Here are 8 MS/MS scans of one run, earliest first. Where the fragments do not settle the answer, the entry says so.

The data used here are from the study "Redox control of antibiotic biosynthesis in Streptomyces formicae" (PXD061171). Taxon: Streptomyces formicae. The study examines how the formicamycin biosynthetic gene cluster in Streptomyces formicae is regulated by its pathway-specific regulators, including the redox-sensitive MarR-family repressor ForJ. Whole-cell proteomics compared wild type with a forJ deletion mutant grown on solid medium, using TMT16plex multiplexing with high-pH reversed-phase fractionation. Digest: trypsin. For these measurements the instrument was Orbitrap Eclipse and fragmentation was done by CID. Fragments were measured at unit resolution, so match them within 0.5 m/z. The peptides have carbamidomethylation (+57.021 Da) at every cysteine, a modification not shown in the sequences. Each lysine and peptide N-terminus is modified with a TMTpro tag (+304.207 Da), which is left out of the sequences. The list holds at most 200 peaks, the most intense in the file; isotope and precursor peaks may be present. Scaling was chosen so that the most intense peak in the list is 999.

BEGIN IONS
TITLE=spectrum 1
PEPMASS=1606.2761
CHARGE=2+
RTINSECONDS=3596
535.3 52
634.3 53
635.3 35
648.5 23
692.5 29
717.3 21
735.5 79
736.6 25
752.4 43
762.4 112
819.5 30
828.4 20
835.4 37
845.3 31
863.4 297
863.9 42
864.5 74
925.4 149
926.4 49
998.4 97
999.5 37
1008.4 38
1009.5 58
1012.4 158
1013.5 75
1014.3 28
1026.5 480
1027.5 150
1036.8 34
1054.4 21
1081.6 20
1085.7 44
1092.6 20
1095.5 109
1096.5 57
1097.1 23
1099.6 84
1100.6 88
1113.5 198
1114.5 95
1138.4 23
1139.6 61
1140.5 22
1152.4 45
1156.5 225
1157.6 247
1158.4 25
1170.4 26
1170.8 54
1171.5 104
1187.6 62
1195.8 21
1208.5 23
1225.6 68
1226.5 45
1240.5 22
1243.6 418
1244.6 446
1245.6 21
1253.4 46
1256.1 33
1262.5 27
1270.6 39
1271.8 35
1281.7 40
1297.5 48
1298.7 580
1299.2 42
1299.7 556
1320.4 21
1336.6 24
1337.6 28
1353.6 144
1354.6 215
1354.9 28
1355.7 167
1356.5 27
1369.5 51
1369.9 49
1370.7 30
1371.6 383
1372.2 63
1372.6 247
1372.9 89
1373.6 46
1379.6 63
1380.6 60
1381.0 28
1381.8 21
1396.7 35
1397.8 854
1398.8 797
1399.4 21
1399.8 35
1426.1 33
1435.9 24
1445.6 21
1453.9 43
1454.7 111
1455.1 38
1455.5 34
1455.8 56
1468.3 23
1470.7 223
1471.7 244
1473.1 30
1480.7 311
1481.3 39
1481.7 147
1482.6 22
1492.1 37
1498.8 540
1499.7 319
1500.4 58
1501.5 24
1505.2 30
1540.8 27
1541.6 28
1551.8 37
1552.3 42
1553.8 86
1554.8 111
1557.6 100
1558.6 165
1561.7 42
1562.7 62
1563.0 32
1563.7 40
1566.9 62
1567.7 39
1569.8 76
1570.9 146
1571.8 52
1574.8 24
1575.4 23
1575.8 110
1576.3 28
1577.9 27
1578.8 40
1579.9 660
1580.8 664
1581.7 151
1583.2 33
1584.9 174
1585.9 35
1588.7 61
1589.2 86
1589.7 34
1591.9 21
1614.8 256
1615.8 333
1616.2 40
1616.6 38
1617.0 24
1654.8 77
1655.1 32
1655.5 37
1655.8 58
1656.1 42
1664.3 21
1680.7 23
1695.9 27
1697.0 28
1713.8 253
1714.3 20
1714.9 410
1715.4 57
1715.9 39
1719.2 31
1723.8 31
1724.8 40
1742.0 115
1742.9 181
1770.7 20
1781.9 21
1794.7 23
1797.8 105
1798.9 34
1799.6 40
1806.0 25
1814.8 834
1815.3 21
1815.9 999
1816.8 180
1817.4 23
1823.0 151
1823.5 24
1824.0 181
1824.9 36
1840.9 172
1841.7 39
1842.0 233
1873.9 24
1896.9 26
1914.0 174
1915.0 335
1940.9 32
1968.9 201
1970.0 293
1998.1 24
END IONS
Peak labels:
535.3,y5
762.4,y7
925.4,y8
1012.4,y9
1099.6,y10
1156.5,y11
1243.6,y12
1371.6,y13
1470.7,y14
1557.6,y15
1614.8,y16
1713.8,y17
1814.8,y18
1914.0,y19
634.3,b4
735.5,b5
863.4,b6
1026.5,b7
1113.5,b8
1298.7,b10
1397.8,b11
1498.8,b12
1654.8,b14
1742.0,b15
1840.9,b16
1968.9,b17
1353.6,y13-H2O
1354.6,y13-NH3
1797.8,y18-NH3
1896.9,y19-NH3
717.3,b5-H2O
1008.4,b7-H2O
1009.5,b7-NH3
1095.5,b8-H2O
1281.7,b10-NH3
1379.6,b11-H2O
1480.7,b12-H2O
1723.8,b15-H2O
1724.8,b15-NH3
1823.0,b16-H2O
998.4,a7
1085.7,a8
1270.6,a10
1569.8,a13
736.6,b5+i
926.4,y8+i
1013.5,y9+i
1027.5,b7+i
1114.5,b8+i
1398.8,b11+i
1471.7,y14+i
1499.7,b12+i
1798.9,y18-NH3+i
1970.0,b17+i
Candidate sequences:
* GTGNTQYSGQVTVGSVQSGSSYNLTDSGR | secure, 99%

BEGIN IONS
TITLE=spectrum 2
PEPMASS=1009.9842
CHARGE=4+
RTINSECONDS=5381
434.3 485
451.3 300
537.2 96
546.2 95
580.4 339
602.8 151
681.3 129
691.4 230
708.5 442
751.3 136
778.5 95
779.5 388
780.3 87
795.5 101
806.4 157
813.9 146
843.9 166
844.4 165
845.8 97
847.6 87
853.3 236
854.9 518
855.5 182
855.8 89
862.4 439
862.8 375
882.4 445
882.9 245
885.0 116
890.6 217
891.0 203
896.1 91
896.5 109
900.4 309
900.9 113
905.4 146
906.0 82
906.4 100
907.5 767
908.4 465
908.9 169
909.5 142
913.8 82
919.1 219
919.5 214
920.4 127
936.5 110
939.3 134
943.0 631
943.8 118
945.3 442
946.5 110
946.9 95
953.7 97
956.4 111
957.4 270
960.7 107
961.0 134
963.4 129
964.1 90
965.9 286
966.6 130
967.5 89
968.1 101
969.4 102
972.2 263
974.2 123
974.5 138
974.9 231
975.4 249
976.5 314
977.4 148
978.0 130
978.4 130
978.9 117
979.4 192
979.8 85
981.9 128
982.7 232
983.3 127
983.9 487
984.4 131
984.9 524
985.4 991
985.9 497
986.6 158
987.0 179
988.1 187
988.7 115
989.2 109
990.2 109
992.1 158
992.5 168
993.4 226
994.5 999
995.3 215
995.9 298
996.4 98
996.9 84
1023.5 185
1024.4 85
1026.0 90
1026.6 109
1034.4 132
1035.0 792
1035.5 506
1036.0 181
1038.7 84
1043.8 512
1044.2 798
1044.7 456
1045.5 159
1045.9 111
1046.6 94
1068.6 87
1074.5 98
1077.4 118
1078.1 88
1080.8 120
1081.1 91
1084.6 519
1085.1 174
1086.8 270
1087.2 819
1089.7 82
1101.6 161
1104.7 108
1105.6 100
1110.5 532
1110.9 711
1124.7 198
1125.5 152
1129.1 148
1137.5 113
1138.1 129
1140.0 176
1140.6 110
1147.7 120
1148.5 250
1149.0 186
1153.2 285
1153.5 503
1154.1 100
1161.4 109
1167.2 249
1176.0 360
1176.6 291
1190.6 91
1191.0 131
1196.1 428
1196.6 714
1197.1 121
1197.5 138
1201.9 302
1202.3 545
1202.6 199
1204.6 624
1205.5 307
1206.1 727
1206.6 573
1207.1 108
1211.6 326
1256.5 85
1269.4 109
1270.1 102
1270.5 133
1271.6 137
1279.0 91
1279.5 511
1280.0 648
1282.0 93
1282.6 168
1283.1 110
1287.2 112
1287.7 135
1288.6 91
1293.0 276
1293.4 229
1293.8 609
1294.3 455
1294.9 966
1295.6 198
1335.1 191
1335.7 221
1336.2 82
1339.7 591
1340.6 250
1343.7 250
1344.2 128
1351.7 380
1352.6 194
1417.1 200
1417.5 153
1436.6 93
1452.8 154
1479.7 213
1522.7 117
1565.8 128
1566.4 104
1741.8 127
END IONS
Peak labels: none made
Candidate sequences: unknown

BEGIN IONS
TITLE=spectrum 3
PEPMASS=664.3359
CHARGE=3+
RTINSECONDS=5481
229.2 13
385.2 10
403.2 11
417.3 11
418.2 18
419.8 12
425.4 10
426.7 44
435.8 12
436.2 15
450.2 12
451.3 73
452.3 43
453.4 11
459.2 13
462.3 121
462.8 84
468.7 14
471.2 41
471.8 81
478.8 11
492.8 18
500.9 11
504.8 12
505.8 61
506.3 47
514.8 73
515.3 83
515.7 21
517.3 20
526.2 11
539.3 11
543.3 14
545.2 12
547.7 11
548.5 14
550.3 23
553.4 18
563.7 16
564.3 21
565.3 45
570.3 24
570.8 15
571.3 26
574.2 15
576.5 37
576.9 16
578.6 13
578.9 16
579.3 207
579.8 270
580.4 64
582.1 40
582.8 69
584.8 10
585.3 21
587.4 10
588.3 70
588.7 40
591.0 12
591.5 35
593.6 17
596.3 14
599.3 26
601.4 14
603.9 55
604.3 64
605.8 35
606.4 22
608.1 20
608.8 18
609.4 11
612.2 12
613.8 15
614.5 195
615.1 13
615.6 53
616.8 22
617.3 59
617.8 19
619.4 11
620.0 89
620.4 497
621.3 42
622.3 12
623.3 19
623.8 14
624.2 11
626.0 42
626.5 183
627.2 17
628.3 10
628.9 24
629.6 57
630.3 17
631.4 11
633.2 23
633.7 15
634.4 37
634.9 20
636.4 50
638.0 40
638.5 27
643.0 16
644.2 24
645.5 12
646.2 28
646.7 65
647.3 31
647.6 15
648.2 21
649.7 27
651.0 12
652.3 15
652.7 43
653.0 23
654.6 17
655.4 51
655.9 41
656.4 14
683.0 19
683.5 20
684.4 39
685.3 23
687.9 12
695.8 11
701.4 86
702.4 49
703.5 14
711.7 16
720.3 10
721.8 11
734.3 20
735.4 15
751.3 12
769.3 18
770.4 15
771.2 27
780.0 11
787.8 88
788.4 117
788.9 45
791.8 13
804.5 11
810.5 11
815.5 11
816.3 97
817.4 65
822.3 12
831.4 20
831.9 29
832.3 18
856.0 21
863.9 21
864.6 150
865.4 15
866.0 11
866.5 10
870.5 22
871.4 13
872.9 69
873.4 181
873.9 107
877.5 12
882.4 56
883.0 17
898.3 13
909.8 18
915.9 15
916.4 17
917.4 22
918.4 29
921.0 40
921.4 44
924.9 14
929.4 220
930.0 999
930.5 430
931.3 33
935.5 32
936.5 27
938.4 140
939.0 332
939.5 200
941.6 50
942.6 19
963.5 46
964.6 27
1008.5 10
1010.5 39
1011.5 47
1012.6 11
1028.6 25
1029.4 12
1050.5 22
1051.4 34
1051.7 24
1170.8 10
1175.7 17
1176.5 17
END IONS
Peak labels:
816.3,y8
963.5,y9
1050.5,y10
870.5,b5
941.6,b6
1028.6,b7
787.8,b12^2
938.4,b15^2
579.3,b8-H2O^2
929.4,b15-H2O^2
873.4,b14-H2O^2 or b14-NH3^2
817.4,y8+i
871.4,b5+i
942.6,b6+i
964.6,y9+i
1029.4,b7+i
Candidate sequences:
* FTSETASFGNDLSTLP | probable, 85%

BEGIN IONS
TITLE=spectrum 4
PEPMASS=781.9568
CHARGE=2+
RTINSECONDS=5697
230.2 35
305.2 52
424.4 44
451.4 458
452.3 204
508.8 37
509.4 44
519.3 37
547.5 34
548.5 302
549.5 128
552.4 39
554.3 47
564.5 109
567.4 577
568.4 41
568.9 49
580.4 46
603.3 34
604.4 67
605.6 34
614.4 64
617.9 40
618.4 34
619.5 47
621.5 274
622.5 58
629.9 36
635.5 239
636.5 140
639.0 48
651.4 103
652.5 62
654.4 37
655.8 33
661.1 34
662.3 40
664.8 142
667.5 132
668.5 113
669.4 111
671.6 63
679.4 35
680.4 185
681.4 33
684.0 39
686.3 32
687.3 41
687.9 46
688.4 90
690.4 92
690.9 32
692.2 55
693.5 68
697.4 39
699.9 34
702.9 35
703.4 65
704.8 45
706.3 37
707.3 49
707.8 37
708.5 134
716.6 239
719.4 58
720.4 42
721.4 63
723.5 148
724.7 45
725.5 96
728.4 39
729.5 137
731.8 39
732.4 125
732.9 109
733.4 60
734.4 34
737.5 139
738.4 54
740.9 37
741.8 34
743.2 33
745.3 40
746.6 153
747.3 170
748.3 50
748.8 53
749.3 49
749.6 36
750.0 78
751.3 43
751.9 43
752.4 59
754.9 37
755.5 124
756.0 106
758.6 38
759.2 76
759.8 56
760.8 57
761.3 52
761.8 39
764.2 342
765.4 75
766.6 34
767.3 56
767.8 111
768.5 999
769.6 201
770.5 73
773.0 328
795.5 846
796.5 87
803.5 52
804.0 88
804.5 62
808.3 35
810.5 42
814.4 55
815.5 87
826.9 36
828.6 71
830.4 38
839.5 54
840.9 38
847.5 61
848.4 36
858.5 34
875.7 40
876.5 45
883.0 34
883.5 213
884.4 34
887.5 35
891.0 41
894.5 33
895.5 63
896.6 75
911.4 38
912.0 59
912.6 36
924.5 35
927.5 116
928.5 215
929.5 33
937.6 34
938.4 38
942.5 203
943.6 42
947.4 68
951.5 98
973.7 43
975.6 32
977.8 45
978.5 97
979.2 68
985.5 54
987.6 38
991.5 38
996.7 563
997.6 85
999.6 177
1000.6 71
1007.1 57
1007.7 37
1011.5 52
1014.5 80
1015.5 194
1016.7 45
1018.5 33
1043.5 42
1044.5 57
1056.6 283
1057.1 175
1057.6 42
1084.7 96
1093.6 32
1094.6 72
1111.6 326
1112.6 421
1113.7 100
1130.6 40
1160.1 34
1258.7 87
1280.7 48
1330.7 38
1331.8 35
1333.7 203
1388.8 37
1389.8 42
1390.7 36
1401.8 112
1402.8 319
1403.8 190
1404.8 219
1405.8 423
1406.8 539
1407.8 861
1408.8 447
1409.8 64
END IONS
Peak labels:
451.4,y1
564.5,y2
621.5,y3
768.5,y4
883.5,y5
996.7,y6
1111.6,y7
452.3,b1
567.4,b2
680.4,b3
795.5,b4
942.5,b5
999.6,b6
1112.6,b7
604.4,y3-NH3
924.5,b5-H2O
424.4,a1
773.0,precursor-H2O^2
568.4,b2+i
605.6,y3-NH3+i
622.5,y3+i
681.4,b3+i
769.6,y4+i
796.5,b4+i
884.4,y5+i
943.6,b5+i
997.6,y6+i
1000.6,b6+i
1113.7,b7+i
Candidate sequences:
* FN(+0.98)LDFGLK | secure, 99%

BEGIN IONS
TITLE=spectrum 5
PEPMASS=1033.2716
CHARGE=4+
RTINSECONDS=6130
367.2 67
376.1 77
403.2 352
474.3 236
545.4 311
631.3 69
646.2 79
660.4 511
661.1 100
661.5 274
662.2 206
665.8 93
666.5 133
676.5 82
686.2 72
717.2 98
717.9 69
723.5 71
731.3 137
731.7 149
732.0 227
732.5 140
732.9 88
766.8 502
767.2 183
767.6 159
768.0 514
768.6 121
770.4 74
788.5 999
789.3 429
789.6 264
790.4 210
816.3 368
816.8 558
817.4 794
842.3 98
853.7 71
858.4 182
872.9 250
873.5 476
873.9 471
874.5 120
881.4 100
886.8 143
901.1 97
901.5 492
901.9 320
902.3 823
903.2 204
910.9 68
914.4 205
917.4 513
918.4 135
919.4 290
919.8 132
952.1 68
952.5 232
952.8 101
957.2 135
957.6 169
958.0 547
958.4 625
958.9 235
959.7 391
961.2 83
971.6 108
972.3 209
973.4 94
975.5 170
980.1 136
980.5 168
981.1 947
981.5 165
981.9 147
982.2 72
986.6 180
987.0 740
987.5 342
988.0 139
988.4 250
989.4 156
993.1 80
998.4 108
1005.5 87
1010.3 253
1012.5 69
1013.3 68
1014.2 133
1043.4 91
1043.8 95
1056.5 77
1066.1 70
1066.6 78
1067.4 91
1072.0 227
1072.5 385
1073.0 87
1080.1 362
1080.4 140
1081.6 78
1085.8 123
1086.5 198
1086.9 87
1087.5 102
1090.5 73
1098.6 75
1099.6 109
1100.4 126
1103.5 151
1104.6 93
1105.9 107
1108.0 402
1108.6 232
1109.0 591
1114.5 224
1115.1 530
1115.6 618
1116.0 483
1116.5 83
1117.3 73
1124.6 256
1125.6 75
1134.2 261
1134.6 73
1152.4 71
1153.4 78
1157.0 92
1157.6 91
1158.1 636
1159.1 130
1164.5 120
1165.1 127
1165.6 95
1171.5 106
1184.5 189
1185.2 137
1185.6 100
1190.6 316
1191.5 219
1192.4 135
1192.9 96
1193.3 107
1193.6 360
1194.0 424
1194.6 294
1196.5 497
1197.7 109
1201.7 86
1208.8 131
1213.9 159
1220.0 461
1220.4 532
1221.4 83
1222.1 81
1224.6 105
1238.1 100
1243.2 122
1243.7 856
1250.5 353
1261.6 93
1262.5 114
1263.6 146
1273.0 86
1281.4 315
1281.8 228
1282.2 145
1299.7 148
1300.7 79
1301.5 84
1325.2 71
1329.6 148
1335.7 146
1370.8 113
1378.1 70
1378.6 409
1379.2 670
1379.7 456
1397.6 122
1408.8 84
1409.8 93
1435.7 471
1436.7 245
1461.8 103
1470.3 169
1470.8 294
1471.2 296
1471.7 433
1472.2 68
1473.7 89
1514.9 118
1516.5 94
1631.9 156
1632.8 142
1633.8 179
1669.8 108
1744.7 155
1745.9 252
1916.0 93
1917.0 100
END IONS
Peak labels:
403.2,y3
474.3,y4
545.4,y5
660.4,y6
731.3,y7
788.5,y8
917.4,y9
1103.5,y11
1190.6,y12
1261.6,y13
631.3,y13^2
1473.7,y15
980.1,y20^2
1108.0,y23^2
1193.6,y25^2
376.1,b1
1043.4,b8
1201.7,b10
1461.8,b12
1631.9,b14
1378.6,b26^2
1470.3,b28^2
770.4,y8-H2O
1114.5,b9 or b21^2
789.3,y8+i
918.4,y9+i
1104.6,y11+i
1191.5,y12+i
1632.8,b14+i
Candidate sequences:
* ADGNPVNAASM(+15.99)LAVLGLGAQGGEEIVLASDAEGADAALDR at M+1 | uncertain, 50%
* ADGNPVNAASM(+15.99)LAVLGLGAQ(+0.98)GGEEIVLASDAEGADAALDR | outside chance, 15%
* ADGNPVN(+0.98)AASM(+15.99)LAVLGLGAQGGEEIVLASDAEGADAALDR | outside chance, 10%

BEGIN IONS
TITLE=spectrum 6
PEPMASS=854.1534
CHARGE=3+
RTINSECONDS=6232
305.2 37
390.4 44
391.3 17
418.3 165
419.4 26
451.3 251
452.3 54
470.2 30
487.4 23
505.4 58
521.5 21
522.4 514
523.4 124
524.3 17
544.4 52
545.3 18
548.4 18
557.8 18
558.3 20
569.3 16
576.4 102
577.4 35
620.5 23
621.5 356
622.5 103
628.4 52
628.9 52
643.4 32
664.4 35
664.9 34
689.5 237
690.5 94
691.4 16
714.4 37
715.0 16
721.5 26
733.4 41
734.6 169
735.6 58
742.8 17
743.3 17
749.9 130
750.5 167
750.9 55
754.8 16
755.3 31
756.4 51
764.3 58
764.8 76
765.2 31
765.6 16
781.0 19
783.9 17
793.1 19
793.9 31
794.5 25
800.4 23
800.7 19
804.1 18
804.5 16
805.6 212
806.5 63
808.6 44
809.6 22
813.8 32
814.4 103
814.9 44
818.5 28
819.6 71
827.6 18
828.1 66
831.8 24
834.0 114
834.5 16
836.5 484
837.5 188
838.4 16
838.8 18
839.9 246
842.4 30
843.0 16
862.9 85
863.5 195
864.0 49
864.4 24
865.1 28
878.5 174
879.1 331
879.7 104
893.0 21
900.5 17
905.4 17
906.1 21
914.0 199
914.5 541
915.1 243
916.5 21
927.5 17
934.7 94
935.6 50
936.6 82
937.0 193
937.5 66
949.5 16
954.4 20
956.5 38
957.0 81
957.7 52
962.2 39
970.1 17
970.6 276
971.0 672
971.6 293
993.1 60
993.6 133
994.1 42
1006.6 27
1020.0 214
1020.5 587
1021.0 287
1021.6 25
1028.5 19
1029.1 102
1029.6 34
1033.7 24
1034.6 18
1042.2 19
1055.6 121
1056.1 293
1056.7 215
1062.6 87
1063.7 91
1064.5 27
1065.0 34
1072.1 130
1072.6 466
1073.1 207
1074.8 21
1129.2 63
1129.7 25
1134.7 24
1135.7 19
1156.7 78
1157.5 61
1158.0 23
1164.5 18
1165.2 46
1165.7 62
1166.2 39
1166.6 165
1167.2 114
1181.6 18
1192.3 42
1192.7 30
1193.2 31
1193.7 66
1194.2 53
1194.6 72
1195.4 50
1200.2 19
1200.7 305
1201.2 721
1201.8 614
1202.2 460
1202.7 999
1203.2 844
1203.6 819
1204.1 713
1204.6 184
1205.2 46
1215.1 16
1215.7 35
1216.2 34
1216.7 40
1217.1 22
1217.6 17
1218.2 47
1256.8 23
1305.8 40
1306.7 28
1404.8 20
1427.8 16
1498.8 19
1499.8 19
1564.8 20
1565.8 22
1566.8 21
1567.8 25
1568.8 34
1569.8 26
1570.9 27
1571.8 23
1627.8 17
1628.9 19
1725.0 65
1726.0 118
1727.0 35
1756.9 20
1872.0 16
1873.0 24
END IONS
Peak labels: none made
Candidate sequences: no peptide assigned

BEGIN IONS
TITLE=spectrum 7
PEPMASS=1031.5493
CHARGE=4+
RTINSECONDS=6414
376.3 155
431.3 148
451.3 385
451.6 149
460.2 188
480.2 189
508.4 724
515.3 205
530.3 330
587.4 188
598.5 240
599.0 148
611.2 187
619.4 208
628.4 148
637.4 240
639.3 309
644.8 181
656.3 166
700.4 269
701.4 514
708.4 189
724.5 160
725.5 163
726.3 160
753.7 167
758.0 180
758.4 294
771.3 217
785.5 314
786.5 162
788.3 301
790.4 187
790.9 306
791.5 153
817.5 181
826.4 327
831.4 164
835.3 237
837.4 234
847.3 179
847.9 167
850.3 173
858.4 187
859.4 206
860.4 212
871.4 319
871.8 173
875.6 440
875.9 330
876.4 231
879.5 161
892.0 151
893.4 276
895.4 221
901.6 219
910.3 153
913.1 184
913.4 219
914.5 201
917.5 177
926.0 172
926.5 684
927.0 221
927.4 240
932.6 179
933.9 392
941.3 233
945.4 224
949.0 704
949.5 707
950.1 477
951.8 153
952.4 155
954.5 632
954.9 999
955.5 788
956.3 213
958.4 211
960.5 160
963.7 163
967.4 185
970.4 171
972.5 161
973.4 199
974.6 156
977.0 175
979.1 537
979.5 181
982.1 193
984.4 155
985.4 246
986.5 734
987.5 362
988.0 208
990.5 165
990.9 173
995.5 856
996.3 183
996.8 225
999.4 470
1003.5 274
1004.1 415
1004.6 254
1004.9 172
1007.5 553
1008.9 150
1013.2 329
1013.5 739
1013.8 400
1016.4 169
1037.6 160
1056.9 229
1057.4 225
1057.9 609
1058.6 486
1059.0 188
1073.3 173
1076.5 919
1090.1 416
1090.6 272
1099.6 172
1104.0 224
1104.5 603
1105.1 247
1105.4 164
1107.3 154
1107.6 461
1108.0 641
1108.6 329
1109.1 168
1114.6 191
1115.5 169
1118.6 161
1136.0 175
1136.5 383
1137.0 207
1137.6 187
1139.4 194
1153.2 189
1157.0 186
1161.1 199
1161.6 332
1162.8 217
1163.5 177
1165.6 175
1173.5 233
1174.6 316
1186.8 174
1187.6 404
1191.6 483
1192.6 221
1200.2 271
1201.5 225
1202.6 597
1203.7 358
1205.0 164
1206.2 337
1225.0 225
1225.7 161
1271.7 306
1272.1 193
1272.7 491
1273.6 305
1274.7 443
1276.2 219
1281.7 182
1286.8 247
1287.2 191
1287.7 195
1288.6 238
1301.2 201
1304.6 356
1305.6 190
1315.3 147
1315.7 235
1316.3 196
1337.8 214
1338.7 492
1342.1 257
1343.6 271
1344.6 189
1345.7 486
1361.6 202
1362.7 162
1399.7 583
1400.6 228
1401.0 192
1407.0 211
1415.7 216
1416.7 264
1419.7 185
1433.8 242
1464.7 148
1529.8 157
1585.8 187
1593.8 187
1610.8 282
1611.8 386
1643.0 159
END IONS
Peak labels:
451.3,y1
508.4,y2
637.4,y3
708.4,y4
837.4,y5
1004.1,y18^2
1104.5,y20^2
1304.6,y24^2
831.4,b6
1173.5,b9
1286.8,b10
1399.7,b11
1108.0,b19^2
1136.5,b20^2
1186.8,b21^2
1271.7,b23^2
1315.3,b24^2
1643.0,b31^2
376.3,a1
1400.6,b11+i
Candidate sequences:
* VLGGEAQDVLIDGETIEAVGTGLSAEGAEVVEAEGK at M+2 | probable, 90%

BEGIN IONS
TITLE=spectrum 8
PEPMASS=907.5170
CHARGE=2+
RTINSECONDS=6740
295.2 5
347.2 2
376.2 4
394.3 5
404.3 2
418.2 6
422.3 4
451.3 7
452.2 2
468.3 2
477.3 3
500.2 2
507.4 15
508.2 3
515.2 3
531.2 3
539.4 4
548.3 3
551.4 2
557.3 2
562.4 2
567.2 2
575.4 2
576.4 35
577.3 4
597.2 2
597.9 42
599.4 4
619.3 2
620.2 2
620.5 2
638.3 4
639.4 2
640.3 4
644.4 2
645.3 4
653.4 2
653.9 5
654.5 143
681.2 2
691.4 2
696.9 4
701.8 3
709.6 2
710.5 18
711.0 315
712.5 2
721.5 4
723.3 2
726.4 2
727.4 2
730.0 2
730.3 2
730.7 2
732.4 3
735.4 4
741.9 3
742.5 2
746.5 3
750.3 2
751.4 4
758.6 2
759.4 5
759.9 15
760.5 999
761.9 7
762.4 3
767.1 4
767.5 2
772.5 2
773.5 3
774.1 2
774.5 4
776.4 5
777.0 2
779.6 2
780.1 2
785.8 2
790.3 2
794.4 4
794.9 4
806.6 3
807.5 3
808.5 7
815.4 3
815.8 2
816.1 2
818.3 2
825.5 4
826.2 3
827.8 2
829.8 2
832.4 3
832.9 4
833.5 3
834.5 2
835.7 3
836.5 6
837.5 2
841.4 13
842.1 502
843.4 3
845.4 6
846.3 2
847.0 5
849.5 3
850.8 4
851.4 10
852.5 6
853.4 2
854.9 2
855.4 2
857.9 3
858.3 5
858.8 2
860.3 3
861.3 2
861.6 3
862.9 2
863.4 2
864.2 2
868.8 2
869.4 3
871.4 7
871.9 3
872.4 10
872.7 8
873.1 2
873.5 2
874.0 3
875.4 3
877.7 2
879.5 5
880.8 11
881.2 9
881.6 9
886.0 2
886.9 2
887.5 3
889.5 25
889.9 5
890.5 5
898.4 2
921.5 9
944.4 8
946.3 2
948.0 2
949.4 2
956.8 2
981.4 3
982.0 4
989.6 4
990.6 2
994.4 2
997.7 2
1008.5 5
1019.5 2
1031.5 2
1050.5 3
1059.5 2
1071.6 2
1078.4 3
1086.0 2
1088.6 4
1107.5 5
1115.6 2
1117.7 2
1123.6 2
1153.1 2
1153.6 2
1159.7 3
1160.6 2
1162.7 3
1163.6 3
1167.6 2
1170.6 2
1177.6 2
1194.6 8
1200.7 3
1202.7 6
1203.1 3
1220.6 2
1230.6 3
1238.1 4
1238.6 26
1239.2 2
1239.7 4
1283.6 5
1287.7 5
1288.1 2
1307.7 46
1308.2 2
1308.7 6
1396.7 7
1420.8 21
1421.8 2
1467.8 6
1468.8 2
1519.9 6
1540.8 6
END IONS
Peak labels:
1238.6,y11
576.4,b3
1307.7,b10
654.5,b10^2
1420.8,b11
577.3,b3+i
1421.8,b11+i
Candidate sequences:
* ATVPTFSDAILVYL | uncertain, 60%